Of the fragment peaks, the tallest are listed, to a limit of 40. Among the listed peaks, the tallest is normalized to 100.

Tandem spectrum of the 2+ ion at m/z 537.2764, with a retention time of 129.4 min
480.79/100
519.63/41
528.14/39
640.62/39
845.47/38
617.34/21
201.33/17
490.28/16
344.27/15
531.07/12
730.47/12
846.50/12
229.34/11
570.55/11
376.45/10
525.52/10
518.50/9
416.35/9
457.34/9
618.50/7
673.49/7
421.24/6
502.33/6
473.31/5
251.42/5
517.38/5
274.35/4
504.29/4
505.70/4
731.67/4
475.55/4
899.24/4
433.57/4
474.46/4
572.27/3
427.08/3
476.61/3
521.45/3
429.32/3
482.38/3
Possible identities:
- DLDLDDIVR, firm, 99%
Mods: none | Molecular formula: C45H76N12O18 | Error: -1.7 ppm | Share of listed intensity explained: 32% | Backbone bonds with an ion: 5 of 8 | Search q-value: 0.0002 | Taxon: Mus musculus | Precursor neutral mass: 1072.538 Da | Residues the ladder does not order: D1-L2, D6-I7, V8-R9
Assignments: 274.35 -> y2 | 502.33 -> y4 | 617.34 -> y5 | 730.47 -> y6 | 845.47 -> y7 | 344.27 -> b3 | 457.34 -> b4 | 572.27 -> b5 | 429.32 -> a4 | 528.14 -> prec-H2O²⁺ | 618.50 -> y5 isotope | 846.50 -> y7 isotope

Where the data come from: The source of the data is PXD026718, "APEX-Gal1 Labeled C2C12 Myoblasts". Sample source (organism): Mus musculus. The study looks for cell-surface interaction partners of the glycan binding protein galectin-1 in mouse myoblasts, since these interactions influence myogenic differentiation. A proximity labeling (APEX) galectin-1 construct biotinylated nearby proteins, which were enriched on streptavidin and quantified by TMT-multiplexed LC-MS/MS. Conditions of this sample: strain: C2C12; material: myoblast cells; treatment: APEX-galectin-1 proximity labeling; extract: streptavidin enrichment of biotinylated proteins. For digestion, trypsin was used. Tandem mass spectra were obtained on Orbitrap Fusion by means of CID fragmentation. Fragments were measured at unit resolution, so match them within 0.5 m/z.